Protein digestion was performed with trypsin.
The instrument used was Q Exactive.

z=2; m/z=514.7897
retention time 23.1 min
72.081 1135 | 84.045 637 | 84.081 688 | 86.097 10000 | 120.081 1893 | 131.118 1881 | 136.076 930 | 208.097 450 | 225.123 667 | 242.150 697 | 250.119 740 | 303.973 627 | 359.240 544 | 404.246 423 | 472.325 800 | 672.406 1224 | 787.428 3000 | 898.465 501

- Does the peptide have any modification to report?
  No, there is none to report.

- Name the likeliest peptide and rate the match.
  LQDAEIARL [secure]

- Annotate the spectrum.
  84.045 = imm(E-H2O) | 86.097 = imm(L/I) | 225.123 = b2-NH3 | 242.150 = b2 | 359.240 = y3 | 472.325 = y4 | 672.406 = y6 | 787.428 = y7 | 898.465 = y8-NH3

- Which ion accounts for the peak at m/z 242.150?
  Ion: b2. m/z: 242.150. Corresponds to the first 2 residues (LQ), charge 1+.

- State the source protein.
  Protein S100-A6 (S100A6, P06703), residues 48 to 56.

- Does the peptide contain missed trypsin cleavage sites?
  missed=1; after R8.